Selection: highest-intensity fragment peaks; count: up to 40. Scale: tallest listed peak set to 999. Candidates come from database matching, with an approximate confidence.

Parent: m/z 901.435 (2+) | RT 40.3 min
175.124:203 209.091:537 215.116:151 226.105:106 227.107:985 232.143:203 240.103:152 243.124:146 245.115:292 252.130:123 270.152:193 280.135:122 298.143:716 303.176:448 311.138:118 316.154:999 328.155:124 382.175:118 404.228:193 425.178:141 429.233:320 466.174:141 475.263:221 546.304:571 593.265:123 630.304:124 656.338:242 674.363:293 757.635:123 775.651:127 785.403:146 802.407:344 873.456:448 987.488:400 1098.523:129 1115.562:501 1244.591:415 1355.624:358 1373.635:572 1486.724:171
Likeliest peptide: (+42.01)-TTALEEQNAQQAATAGR (prob. 0.99)
Theoretical neutral mass: 1800.8602 Da
Explained intensity: 77%
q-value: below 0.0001
Source protein: ATP synthase subunit beta (atpD, P42464)
Peak assignments:
175.124 203 n/a
209.091 537 n/a
215.116 151 y2-NH3
226.105 106 n/a
227.107 985 b2-H2O
232.143 203 y2
240.103 152 n/a
243.124 146 n/a
245.115 292 b2
252.130 123 n/a
270.152 193 n/a
280.135 122 n/a
298.143 716 b3-H2O
303.176 448 y3
311.138 118 n/a
316.154 999 b3
328.155 124 n/a
382.175 118 n/a
404.228 193 y4
425.178 141 n/a
429.233 320 b4
466.174 141 n/a
475.263 221 y5
546.304 571 y6
593.265 123 n/a
630.304 124 n/a
656.338 242 y7-H2O
674.363 293 y7
757.635 123 n/a
775.651 127 n/a
785.403 146 y8-NH3
802.407 344 y8
873.456 448 y9
987.488 400 y10
1098.523 129 y11-NH3
1115.562 501 y11
1244.591 415 y12
1355.624 358 y13-H2O
1373.635 572 y13
1486.724 171 y14

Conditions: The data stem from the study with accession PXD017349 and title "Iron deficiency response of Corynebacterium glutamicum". Sample from Corynebacterium glutamicum ATCC 13032. Sample conditions: strain: ATCC 13032; genotype: wild type; material: cells; medium: glucose minimal medium; time: late exponential phase; treatment: regular iron; dose: 36 µM iron. Proteolytic enzyme: trypsin. Data acquired on TripleTOF 6600.